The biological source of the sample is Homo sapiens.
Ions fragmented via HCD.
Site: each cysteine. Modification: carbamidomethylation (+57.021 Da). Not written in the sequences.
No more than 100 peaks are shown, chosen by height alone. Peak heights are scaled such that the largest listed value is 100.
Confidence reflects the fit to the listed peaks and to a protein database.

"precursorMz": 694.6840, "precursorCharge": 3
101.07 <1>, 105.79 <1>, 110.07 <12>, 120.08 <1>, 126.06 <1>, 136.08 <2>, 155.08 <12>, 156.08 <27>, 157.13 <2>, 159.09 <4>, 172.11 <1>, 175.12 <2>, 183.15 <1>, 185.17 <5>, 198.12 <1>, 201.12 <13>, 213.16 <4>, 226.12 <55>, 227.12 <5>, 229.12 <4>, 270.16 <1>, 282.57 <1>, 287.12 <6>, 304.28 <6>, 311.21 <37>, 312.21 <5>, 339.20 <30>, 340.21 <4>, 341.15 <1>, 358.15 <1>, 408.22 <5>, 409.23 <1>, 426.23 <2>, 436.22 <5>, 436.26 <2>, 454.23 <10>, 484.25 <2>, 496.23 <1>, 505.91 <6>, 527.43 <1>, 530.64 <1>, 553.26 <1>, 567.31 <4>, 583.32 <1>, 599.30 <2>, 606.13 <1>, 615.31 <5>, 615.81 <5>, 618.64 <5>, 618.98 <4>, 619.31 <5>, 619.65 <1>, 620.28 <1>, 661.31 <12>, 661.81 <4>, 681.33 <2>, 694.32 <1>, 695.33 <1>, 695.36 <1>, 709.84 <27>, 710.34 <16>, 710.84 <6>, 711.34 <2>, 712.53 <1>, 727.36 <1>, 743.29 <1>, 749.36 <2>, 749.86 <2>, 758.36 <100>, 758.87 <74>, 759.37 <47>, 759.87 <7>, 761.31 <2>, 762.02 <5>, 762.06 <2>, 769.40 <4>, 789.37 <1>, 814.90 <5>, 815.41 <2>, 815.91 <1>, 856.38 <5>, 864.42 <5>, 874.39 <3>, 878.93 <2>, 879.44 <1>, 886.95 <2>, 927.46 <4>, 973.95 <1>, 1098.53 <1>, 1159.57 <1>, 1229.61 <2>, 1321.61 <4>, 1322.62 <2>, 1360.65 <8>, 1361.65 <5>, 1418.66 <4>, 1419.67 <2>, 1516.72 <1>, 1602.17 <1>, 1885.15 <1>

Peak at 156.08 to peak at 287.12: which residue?
It works out to 131.04, which fits methionine (M) (residue mass 131.04).

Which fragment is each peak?
immonium Q 101.07, immonium H 110.07, internal PG 155.08, y1+ 156.08, a2+ 201.12, internal PGA 226.12, internal PGA isotope 227.12, b2+ 229.12, y2+ 287.12, internal LPGA 339.20, internal LPGA isotope 340.21, y3+ 358.15, a5+ 426.23, b5-H2O+ 436.22, internal PGAIP 436.26, b5+ 454.23, b6+ 567.31, y5+ 599.30, y18+++ 618.64, y18+++ isotope 618.98, y18+++ 2nd isotope 619.31, y18+++ 3rd isotope 619.65, y12++ 661.31, y12++ isotope 661.81, y13++ 709.84, y13++ isotope 710.34, y13++ 2nd isotope 710.84, y13++ 3rd isotope 711.34, y6+ 727.36, y14-H2O++ 749.36, y14-H2O++ isotope 749.86, y14++ 758.36, y14++ isotope 758.87, y14++ 2nd isotope 759.37, y14++ 3rd isotope 759.87, y15++ 814.90, y15++ isotope 815.41, y15++ 2nd isotope 815.91, y7+ 864.42, y17++ 878.93, y17++ isotope 879.44, y18++ 927.46, y12+ 1321.61, y12+ isotope 1322.62, y13+ 1418.66, y13+ isotope 1419.67

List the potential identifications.
1. DLPGAIPPPMSAAHQLQAMH | 0.99